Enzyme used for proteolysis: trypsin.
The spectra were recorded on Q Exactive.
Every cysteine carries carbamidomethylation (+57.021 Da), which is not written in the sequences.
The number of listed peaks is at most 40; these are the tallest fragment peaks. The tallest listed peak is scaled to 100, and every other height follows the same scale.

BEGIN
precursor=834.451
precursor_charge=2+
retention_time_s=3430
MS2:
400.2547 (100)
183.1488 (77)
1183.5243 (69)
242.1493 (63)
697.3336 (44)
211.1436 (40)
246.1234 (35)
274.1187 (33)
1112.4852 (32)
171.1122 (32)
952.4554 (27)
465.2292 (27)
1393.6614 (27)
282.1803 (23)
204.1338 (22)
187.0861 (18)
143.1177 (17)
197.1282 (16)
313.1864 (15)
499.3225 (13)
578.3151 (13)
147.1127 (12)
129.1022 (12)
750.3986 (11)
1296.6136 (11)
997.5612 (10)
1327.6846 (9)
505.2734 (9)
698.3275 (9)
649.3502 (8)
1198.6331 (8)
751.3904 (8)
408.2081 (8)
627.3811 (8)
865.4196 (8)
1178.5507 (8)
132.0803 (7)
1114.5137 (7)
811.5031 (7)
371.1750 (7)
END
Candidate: GLAVDNTGEAIQVPVGK (0.99)
PTMs: none | Intensity explained: 35% | Measured neutral mass: 1666.887 Da
Ions assigned: y1-H2O 129.1022, a2 143.1177, y1 147.1127, b2 171.1122, y2 204.1338, b3 242.1493, internal AIQ 313.1864, y4 400.2547, y5 499.3225, y6 627.3811, y8 811.5031, y10 997.5612, y13 1327.6846